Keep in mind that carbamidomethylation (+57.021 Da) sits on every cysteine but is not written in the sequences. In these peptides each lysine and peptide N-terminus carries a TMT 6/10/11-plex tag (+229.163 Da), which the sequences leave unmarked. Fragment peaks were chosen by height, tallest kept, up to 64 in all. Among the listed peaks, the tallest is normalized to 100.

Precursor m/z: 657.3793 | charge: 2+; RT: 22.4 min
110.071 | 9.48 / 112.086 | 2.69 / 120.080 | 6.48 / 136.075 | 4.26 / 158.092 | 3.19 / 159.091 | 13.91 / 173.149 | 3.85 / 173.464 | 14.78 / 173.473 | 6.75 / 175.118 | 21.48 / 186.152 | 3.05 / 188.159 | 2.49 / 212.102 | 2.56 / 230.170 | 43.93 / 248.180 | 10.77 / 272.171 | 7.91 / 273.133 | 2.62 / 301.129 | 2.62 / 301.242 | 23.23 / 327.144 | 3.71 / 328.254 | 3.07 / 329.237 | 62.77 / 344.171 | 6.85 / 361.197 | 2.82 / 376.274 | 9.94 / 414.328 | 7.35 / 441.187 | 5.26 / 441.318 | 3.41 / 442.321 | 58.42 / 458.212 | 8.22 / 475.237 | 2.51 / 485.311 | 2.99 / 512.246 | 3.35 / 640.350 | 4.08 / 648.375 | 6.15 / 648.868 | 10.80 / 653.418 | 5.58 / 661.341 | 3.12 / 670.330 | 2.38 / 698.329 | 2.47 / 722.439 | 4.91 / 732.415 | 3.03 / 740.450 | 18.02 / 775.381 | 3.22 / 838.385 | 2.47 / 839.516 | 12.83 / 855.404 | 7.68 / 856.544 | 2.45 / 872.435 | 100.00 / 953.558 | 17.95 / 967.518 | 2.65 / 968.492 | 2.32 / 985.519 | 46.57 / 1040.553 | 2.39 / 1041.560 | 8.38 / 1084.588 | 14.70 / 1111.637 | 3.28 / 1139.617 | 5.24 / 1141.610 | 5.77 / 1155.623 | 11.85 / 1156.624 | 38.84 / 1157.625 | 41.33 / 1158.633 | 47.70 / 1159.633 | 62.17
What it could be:
1) VIPNSVNWR	0.99
Modified residues: only the fixed ones | Theoretical neutral mass: 1312.7455 Da | Error: -1.1 ppm | Backbone bonds with an ion: 8 of 8 | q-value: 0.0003 | Order taken from the database: none
Peaks accounted for: 112.086 imm R-NH3 | 158.092 y1-NH3 | 159.091 imm W | 175.118 y1 | 212.102 int(PN) | 230.170 intact tag | 273.133 int(NW-CO) | 301.129 int(NW) | 301.242 a1 | 329.237 b1 | 344.171 y2-NH3 | 361.197 y2 | 414.328 a2 | 442.321 b2 | 458.212 y3-NH3 | 475.237 y3 | 512.246 int(PNSVN) | 648.375 parent-H2O++ | 648.868 parent-NH3++ | 653.418 b4 | 661.341 y5 | 722.439 b5-H2O | 740.450 b5 | 775.381 y6 | 839.516 b6 | 855.404 y7-NH3 | 872.435 y7 | 953.558 b7 | 968.492 y8-NH3 | 985.519 y8

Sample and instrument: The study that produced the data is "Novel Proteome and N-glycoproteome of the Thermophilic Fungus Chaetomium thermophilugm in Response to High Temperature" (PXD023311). The biological material was derived from Thermochaetoides thermophila. Sample conditions: strain: CGMCC 3.17990; material: mycelium; medium: CCM medium; time: 3 days growth; temperature: 30, 50 and 55 °C mixed in one TMT set; fraction: 13. Cleavage enzyme: trypsin. Recorded with HCD fragmentation (instrument: Q Exactive Plus).